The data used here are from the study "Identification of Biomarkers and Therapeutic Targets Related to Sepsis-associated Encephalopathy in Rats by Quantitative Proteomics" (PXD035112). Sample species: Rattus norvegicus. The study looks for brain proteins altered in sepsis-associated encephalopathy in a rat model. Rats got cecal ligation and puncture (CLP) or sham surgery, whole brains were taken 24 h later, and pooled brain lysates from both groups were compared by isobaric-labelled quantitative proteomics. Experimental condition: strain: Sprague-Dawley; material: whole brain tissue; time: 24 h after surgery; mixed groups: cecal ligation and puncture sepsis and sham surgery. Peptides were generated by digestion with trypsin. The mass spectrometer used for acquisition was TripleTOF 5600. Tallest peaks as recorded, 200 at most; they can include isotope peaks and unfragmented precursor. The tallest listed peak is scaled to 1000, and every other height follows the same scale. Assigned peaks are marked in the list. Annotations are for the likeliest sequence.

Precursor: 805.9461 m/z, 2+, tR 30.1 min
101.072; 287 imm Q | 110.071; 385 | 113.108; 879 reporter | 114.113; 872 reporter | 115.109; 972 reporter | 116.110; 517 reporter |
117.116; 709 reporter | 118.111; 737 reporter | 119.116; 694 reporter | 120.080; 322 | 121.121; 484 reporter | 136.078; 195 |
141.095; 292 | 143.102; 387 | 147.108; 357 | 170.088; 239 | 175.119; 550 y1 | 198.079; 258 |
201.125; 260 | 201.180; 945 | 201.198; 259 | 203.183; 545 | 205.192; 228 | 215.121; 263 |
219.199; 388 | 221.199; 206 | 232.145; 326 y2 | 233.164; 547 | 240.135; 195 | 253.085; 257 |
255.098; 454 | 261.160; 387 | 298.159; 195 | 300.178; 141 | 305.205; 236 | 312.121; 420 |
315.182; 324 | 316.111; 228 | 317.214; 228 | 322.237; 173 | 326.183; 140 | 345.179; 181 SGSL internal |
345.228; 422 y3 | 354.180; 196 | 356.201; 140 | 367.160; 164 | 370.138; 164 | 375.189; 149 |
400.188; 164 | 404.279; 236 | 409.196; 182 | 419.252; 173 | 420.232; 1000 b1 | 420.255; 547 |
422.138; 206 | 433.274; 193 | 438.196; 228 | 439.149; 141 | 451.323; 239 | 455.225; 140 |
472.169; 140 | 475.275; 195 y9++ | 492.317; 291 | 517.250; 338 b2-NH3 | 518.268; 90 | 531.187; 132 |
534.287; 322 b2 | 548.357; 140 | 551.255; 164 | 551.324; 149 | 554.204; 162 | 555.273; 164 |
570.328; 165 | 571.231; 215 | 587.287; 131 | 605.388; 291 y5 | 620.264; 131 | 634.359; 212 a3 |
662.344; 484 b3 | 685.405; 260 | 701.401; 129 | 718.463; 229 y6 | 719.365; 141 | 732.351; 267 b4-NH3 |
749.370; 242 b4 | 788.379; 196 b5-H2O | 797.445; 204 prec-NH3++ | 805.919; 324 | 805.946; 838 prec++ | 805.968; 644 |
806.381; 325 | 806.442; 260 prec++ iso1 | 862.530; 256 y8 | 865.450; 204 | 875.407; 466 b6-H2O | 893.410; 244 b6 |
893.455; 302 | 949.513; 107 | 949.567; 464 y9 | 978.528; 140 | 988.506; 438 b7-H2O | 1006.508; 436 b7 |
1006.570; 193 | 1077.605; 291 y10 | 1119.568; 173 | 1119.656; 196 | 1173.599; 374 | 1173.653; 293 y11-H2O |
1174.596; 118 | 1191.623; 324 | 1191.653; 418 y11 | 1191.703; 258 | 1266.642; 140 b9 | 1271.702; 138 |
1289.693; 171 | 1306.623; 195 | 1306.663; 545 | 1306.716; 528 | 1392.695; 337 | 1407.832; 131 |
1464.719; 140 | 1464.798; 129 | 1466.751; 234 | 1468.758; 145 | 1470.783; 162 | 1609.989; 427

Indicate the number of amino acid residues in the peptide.
Number of residues: 12.

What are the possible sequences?
(itraq8)-DNQSGSLLFIGR, probability 99%

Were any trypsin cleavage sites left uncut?
Zero.

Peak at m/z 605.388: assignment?
m/z 605.388: y5, the last 5 residues (LFIGR), charge 1+.

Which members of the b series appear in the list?
b1, b2, b3, b4, b6, b7 and b9.